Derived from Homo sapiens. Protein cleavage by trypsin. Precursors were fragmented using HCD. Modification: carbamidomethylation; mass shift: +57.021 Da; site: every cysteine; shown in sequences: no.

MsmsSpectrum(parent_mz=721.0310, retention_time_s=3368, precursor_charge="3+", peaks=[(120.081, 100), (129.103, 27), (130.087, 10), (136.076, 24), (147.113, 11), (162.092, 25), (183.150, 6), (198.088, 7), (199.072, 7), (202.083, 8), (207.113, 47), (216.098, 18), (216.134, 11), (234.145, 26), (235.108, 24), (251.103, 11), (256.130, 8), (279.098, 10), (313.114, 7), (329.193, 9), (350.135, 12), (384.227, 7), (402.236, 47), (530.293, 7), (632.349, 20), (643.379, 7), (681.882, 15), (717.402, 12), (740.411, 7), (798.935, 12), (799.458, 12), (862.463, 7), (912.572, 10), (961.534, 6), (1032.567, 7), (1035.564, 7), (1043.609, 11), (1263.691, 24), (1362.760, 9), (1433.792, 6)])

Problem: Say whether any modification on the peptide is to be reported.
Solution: No.

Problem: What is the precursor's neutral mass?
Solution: That works out to 2160.071 Da: (m/z − 1.00728) × 3.

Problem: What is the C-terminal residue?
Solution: K, that is, lysine.

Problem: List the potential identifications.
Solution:
- FSNTDYAVGYMLRLGAPASK | 99%

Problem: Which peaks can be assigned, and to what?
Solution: 120.081 = Imm-F | 129.103 = y1-H2O | 130.087 = y1-NH3 | 136.076 = Imm-Y | 147.113 = y1 | 198.088 = internal-NT-H2O | 202.083 = internal-SN | 207.113 = a2 | 216.098 = internal-NT | 216.134 = y2-H2O | 234.145 = y2 | 235.108 = b2 | 251.103 = internal-DY-CO | 256.130 = internal-PAS | 279.098 = internal-DY | 350.135 = internal-DYA | 384.227 = y4-H2O | 402.236 = y4 | 530.293 = y6 | 632.349 = y12^2 | 643.379 = y7 | 681.882 = y13^2 | 717.402 = y14^2 | 798.935 = y15^2 | 912.572 = y9 | 1043.609 = y10 | 1263.691 = y12 | 1362.760 = y13 | 1433.792 = y14

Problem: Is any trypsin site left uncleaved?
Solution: The missed-cleavage count is 1, with no cut after R13.

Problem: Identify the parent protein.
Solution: Chitinase-3-like protein 1 (CHI3L1, P36222), residues 234 to 253.

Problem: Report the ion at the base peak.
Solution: The m/z 120.081 peak is Imm-F, meaning the immonium ion of phenylalanine.